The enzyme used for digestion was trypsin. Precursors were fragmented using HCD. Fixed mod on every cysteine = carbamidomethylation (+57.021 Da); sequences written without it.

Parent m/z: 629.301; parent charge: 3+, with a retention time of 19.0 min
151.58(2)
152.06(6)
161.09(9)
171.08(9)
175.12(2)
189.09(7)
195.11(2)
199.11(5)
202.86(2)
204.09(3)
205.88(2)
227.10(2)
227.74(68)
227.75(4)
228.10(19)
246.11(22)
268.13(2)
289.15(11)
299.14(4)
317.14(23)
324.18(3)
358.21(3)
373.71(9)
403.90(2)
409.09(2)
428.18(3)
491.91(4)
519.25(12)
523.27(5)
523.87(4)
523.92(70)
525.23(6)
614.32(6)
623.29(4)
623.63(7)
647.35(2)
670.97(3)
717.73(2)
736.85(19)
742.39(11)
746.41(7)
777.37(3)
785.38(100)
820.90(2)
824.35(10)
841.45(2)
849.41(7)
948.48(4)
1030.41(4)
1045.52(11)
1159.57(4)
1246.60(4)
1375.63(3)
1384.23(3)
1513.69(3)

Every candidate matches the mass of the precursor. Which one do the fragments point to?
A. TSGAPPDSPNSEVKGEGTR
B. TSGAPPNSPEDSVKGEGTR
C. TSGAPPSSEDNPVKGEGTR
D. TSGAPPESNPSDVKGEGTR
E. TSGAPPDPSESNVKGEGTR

Best fit: D
Ion matches (b and y): 15 for A, 16 for B, 15 for C, 18 for D and 15 for E.

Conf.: 0.99
Assigned peaks: y1+ at 175.12, y5+ at 519.25, y6+ at 647.35, y6++ at 324.18, y7+ at 746.41, y7++ at 373.71, y9+ at 948.48, y10+ at 1045.52, y10++ at 523.27, y11+ at 1159.57, y12+ at 1246.60, y14++ at 736.85, y15++ at 785.38, y16++ at 820.90, y17++ at 849.41, b2+ at 189.09, b3+ at 246.11, b4+ at 317.14, b2-H2O+ at 171.08, b3-H2O+ at 228.10, b4-H2O+ at 299.14, b9-NH3+ at 824.35, a2+ at 161.09, a4+ at 289.15, parent-H2O+++ at 623.29, internal-PP at 195.11, internal-PE-CO at 199.11, internal-PE at 227.10, internal-PESN at 428.18, internal-PPESN at 525.23, parent-H2O+++ M+1 at 623.63